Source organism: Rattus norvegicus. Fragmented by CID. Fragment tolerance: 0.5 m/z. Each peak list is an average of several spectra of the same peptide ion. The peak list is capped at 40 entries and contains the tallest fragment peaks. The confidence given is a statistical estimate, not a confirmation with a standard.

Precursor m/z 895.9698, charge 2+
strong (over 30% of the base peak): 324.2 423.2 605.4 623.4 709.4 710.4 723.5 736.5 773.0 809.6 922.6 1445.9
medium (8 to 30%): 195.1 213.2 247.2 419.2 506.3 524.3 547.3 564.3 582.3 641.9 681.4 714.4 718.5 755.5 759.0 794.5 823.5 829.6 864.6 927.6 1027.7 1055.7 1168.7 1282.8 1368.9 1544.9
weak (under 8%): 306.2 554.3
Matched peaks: 195.1 [b2], 247.2 [y2], 306.2 [b3-18], 324.2 [b3], 423.2 [b4], 506.3 [b5-18], 524.3 [b5], 605.4 [b6-18], 623.4 [b6], 641.9 [b12(2+)], 718.5 [b7-18], 723.5 [b13(2+)], 736.5 [b7], 773.0 [b14(2+)], 829.6 [b15(2+)], 864.6 [b8], 927.6 [y8], 1055.7 [y9], 1168.7 [y10], 1282.8 [b12], 1368.9 [y12], 1445.9 [b13], 1544.9 [b14]
Possible sequences:
1. GHEVTVLKPSAYYVLD: confident, 99%
Modifications: none
Elemental formula: C83H127N19O25
Share of listed intensity explained: 70%
Backbone bonds with an ion: 11 of 15